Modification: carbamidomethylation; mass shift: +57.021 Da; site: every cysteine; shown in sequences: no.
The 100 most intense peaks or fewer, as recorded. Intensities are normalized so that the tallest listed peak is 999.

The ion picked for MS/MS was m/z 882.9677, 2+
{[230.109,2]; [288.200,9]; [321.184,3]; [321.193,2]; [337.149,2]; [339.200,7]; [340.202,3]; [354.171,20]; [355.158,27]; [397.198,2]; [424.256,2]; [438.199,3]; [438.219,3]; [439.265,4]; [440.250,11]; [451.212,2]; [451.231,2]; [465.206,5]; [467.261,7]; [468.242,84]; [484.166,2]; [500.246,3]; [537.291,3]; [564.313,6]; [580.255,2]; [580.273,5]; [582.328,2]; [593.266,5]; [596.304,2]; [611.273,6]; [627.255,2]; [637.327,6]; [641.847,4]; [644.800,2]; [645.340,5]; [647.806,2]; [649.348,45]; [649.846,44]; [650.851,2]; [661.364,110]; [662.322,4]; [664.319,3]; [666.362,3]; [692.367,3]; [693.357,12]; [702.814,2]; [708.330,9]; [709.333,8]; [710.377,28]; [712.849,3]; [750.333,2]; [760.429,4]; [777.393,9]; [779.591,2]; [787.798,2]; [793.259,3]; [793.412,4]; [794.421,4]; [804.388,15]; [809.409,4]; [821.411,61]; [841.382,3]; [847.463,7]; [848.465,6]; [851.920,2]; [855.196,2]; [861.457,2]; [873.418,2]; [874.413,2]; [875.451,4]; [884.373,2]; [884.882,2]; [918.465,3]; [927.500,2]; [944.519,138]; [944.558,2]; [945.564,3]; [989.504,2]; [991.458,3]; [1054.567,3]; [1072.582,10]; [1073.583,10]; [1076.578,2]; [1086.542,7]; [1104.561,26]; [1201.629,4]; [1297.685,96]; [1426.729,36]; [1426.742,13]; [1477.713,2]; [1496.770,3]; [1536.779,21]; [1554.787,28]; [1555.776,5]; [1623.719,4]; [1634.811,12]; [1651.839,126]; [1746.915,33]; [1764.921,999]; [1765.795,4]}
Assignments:
y2 288.200
y4 564.313
y5 661.364
y6 760.429
y7 847.463
y8 944.519
y9 1072.582
y11 1297.685
y11++ 649.348
y12 1426.729
y13 1554.787
y14 1651.839
b3 339.200
b4 468.242
b6 693.357
b7 821.411
b8 918.465
b10 1104.561
b11 1201.629
b13 1477.713
y8-NH3 927.500
y9-H2O 1054.567
y13-H2O 1536.779
y14-NH3 1634.811
b3-H2O 321.193
b4-NH3 451.212
b7-NH3 804.388
a4 440.250
a10 1076.578
p 1764.921
internal PQE-H2O 337.149
internal PQE 355.158
internal PQQP 451.231
internal PQEPQ 580.273
internal PQQPSV 637.327
internal PQEPQQ 708.330
b3 iso1 340.202
y11++ iso1 649.846
internal PQEPQQ iso1 709.333
y7 iso1 848.465
y9 iso1 1073.583
Peptide: LPQEPQQPSVPFELR [very high, 99%]
Formula: C80H125N21O24
Theoretical neutral mass: 1763.9206 Da
Precursor mass error: +0.1 ppm
Bonds covered: 11 of 14
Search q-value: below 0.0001
Stretches of unproven order: P5-Q6, F12-E13, L14-R15

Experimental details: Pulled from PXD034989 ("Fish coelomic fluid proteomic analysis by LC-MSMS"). Enzyme used for proteolysis: trypsin. MS instrument: timsTOF Pro.